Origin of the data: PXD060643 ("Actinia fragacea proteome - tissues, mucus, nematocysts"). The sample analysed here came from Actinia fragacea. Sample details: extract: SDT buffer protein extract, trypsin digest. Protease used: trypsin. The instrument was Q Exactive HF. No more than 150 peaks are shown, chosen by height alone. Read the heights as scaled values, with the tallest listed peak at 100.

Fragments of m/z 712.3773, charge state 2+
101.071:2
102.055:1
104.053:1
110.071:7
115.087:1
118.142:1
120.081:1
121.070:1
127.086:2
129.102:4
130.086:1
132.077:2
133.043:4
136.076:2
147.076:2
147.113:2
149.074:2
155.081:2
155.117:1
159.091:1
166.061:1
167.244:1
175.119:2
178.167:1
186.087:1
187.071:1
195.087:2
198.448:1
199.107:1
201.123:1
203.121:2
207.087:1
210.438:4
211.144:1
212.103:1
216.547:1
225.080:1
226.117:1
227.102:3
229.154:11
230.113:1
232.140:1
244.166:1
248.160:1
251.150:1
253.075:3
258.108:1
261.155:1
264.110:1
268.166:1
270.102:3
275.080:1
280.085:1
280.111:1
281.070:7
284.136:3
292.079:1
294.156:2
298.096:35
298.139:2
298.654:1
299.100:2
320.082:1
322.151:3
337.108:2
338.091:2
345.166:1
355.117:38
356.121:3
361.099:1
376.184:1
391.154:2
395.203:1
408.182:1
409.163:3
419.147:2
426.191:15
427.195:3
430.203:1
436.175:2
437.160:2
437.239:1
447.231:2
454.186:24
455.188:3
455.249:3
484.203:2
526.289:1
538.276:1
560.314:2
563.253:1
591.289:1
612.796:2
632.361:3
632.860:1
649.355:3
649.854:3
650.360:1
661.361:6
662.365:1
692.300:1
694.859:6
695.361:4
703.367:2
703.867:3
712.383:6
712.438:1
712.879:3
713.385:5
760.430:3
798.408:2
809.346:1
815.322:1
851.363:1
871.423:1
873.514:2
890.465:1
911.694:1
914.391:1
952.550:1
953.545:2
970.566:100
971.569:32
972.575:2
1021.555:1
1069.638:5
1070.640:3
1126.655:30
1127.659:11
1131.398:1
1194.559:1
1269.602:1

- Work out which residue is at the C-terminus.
  Arginine, symbol R.

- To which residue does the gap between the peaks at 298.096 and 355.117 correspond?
  That is a gap of 57.021, so it matches glycine (G) (residue mass 57.021).

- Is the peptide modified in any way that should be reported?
  Yes, report carbamidomethylation on C1.

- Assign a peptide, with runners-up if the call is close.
    C(cam)HGVPLVTISQGR	near certain, 99%

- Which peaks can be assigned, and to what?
  imm. Q 101.071, imm. H 110.071, a1 133.043, y1 175.119, int. QG 186.087, int. HG 195.087, int. VT 201.123, int. PL 211.144, y2 232.140, a2 270.102, b2-H2O 280.085, int. HGV 294.156, b2 298.096, b2 isotope 299.100, b3-H2O 337.108, b3 355.117, b3 isotope 356.121, a4 426.191, a4 isotope 427.195, y4-NH3 430.203, b4-H2O 436.175, y4 447.231, b4 454.186, b4 isotope 455.188, y5 560.314, y12++ 632.361, y12++ isotope 632.860, y6 661.361, y6 isotope 662.365, prec-H2O++ 703.367, prec-NH3++ 703.867, y7 760.430, y8 873.514, y9-H2O 952.550, y9-NH3 953.545, y9 970.566, y9 isotope 971.569, y9 2nd isotope 972.575, y10 1069.638, y10 isotope 1070.640, y11 1126.655, y11 isotope 1127.659